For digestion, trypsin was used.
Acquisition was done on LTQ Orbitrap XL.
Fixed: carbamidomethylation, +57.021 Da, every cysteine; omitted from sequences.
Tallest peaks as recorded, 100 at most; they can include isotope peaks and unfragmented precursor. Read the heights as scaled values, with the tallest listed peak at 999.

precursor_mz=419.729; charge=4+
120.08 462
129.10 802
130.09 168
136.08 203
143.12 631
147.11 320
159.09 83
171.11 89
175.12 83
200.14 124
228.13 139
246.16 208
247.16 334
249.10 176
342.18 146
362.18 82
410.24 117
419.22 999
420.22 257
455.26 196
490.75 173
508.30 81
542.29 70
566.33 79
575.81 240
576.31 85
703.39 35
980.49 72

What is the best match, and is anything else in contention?
AGVNLAAVNYHFGSKK
Reliability: 99%
Close rivals: -

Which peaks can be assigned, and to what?
y1 147.11
y5 566.33
y6 703.39
y8 980.49
y8^2 490.75
y10^2 575.81
b3 228.13
b4 342.18
b5 455.26
y1-H2O 129.10
y1-NH3 130.09
b6-H2O 508.30
a3 200.14
AV-CO internal 143.12
AV internal 171.11
FGSK internal 420.22
Imm-F 120.08
Imm-Y 136.08
y10^2 13C 576.31